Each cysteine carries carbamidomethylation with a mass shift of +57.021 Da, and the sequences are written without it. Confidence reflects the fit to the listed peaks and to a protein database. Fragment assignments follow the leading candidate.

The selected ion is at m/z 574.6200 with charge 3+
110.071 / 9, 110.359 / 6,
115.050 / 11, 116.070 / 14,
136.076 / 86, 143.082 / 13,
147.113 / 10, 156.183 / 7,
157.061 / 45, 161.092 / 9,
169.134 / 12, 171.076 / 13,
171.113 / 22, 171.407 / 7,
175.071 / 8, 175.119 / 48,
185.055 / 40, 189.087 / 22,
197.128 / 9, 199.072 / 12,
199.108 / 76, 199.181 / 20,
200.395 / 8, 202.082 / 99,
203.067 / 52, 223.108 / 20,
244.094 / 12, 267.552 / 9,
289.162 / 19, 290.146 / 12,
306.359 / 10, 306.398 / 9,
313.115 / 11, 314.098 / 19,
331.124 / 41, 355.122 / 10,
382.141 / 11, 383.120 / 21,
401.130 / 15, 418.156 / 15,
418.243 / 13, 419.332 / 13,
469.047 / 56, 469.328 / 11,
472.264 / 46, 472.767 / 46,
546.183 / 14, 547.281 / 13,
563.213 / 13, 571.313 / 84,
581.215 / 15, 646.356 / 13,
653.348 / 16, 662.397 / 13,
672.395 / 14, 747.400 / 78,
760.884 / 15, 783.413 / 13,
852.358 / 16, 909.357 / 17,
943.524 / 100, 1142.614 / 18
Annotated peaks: 175.119 (y1); 290.146 (y2); 418.243 (y3); 547.281 (y4); 646.356 (y5); 747.400 (y6); 943.524 (y8); 472.264 (y8²⁺); 571.313 (y10²⁺); 760.884 (y13²⁺); 202.082 (b2); 331.124 (b3); 418.156 (b4); 581.215 (b5); 185.055 (b2-NH3); 313.115 (b3-H2O); 314.098 (b3-NH3); 401.130 (b4-NH3); 563.213 (b5-H2O); 169.134 (PV-CO internal); 171.113 (PT-CO internal); 197.128 (PV internal); 199.108 (PT internal); 244.094 (NQ(deam) internal); 136.076 (Y immonium); 472.767 (y8²⁺ iso1)
Possible identities:
#1 SNQ(deam)SYPTPVTVEKDR 85%
#2 other 15%
Mods: deamidation on Q3
Chemical formula: C73H116N20O28
Protein match: RCC1 and BTB domain-containing protein 2 (RCBTB2, O95199)
Position in protein: 295-309
Organism: Homo sapiens
Measured neutral mass: 1720.838 Da

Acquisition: Biological source: Homo sapiens. Enzyme: trypsin. For these spectra the fragmentation method was HCD.